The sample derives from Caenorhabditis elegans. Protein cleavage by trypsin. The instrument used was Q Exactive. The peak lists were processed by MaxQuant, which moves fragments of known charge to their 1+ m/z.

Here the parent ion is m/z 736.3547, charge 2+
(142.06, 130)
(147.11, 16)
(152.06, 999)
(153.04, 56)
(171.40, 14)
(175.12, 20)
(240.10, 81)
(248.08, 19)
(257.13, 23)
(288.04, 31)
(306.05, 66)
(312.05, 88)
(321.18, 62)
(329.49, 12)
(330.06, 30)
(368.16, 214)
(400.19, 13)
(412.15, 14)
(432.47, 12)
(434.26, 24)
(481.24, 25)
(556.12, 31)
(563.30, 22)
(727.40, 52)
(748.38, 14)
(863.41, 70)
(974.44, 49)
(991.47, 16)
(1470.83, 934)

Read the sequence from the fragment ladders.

The precursor at m/z 736.3547 with charge 2+ has a neutral mass of 1470.695 Da.

y ions: C-terminus first, starting mass water plus a proton (19.018):
y1 147.11: +128.09 = K
y3 321.18: +174.07 = possibly S + S
y4 434.26: +113.08 = L/I
y5 563.30: +129.04 = E
y? 748.38: +185.08 = possibly A + N, or G + Q (order not shown)
y? 863.41: +115.03 = D
y? 991.47: +128.06 = Q
Whole peptide (MH+) minus the last y ion: 480.23 = residues left unassigned

In the b series, reading runs from the N-terminus and begins at a proton (1.007):
b? 240.10: +239.09 = residues left unassigned
b? 368.16: +128.06 = Q
b? 481.24: +113.08 = L/I

From these steps alone: [gap 239.09]QLQD[gap 185.08]EL[gap 174.07]K. L = Leu or Ile.

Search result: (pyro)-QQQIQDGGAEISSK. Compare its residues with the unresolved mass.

The gap of 239.09 is (pyro)-QQ, calculated 239.091.
The gap of 185.08 is GGA, calculated 185.080.
The gap of 174.07 is SS, calculated 174.064.
Its calculated mass is 1470.695 Da, and the precursor gives 1470.695.

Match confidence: confident
Ion assignments: 147.11 y1 | 240.10 b2 | 321.18 y3 | 368.16 b3 | 434.26 y4 | 481.24 b4 | 563.30 y5 | 748.38 y8 | 863.41 y9 | 974.44 y10-NH3 | 991.47 y10